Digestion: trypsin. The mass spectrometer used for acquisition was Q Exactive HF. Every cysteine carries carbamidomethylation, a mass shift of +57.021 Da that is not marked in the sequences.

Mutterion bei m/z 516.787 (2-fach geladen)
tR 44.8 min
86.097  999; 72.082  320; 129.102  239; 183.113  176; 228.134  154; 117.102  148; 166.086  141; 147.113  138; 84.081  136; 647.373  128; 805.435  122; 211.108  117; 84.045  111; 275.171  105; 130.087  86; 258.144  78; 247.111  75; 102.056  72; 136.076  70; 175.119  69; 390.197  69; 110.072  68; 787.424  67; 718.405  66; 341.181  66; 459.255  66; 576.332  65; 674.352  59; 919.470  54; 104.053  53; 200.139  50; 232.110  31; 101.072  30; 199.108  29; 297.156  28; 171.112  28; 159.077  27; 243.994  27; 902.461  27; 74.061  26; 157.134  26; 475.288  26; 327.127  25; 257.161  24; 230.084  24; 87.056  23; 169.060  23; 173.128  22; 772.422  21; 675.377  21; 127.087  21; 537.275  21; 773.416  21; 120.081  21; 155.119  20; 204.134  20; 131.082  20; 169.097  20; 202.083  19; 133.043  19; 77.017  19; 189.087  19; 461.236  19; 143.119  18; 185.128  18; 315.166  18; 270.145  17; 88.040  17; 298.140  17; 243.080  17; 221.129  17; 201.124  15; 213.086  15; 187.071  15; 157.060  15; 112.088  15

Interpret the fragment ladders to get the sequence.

At charge 2+, a precursor m/z of 516.787 gives a neutral mass of 1031.559 Da.

Beginning at water plus a proton (19.018), read the y ions from the C-terminus:
y1 147.113: +128.095 = K
y2 275.171: +128.058 = Q
y4 475.288: +200.117 = a gap, perhaps L/I + S, or T + V
y5 576.332: +101.044 = T
y6 647.373: +71.041 = A
y7 718.405: +71.032 = A
y8 805.435: +87.030 = S
y9 919.470: +114.035 = N
Gap from the last y ion to MH+: 113.10 = L/I

b ladder, read from the N-terminal end, beginning with a proton (1.007):
b2 228.134: +227.127 = a gap, perhaps A + R, or L/I + N, or Q + V
b3 315.166: +87.032 = S

The steps fix LNSAAT[200.117]QK, where a mass stands for residues that they leave open. Each L may be isoleucine.

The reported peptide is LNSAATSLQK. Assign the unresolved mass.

200.117: SL, 200.116 by calculation
Its calculated mass is 1031.561 Da, and the precursor gives 1031.559.

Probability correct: 99%
Fragment matches:
  147.11 y1
  275.17 y2
  475.29 y4
  576.33 y5
  647.37 y6
  718.41 y7
  805.44 y8
  919.47 y9
  228.13 b2
  315.17 b3
  129.10 y1-H2O
  130.09 y1-NH3
  257.16 y2-H2O
  258.14 y2-NH3
  787.42 y8-H2O
  902.46 y9-NH3
  211.11 b2-NH3
  297.16 b3-H2O
  298.14 b3-NH3
  200.14 a2
  131.08 internal SA-CO
  159.08 internal SA
  173.13 internal SL-CO
  183.11 internal SL-H2O
  189.09 internal TS
  201.12 internal SL
  202.08 internal NS
  74.06 imm. T
  84.05 imm. Q-NH3
  84.08 imm. K-NH3
  86.10 imm. L/I
  87.06 imm. N
  101.07 imm. Q